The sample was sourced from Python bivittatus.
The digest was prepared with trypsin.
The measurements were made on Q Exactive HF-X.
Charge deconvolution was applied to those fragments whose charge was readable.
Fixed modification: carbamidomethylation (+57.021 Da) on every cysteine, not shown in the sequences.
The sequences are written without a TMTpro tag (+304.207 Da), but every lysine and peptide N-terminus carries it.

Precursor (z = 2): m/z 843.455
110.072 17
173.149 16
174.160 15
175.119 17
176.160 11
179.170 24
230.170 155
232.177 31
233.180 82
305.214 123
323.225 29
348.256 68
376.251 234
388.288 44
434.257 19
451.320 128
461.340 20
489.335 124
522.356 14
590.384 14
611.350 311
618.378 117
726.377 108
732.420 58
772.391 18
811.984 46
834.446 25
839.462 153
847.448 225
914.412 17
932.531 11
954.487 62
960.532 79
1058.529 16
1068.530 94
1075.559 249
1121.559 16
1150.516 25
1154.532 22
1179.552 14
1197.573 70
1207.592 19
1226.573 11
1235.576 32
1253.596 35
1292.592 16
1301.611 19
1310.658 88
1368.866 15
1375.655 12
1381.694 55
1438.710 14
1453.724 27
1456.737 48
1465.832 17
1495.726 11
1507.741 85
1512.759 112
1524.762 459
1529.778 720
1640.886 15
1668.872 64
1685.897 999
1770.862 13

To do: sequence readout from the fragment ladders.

Precursor m/z 843.455 at 2+ works out to 1684.895 Da neutral mass.

The y ladder begins at 19.018 (water plus a proton) and is read from the C-terminus:
y1 451.320: +432.302 = K(+304.21)
y2 611.350: +160.030 = C(+57.02)
y3 726.377: +115.027 = D
y4 839.462: +113.085 = L/I
y5 954.487: +115.025 = D
y6 1068.530: +114.043 = N
y7 1197.573: +129.043 = E
y8 1310.658: +113.085 = L/I
Difference between MH+ and the last y ion: 375.24 = A with the terminal +304.21

From the N-terminus, the b series, with one proton (1.007) as its origin:
b1 376.251: +375.244 = A with the terminal +304.21
b2 489.335: +113.084 = L/I
b3 618.378: +129.043 = E
b4 732.420: +114.042 = N
b5 847.448: +115.028 = D
b6 960.532: +113.084 = L/I
b7 1075.559: +115.027 = D
Subtract the last b ion from the whole peptide (MH+, less water): 592.33 = a gap, perhaps C(+57.02) + K(+304.21)

The matching peptide is ALENDLDCK; 1684.895 Da is its calculated mass. The steps do not tell L from I, so the letters chosen there are not shown by the ladders.

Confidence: 0.99
What each peak is:
y1: 451.32
y2: 611.35
y3: 726.38
y4: 839.46
y5: 954.49
y6: 1068.53
y7: 1197.57
y8: 1310.66
b1: 376.25
b2: 489.34
b3: 618.38
b4: 732.42
b5: 847.45
b6: 960.53
b7: 1075.56
y7-H2O: 1179.55
b7-NH3: 1058.53
a1: 348.26
a2: 461.34
a3: 590.38
a6: 932.53
parent-H2O²⁺: 834.45
parent: 1685.90
intact tag: 305.21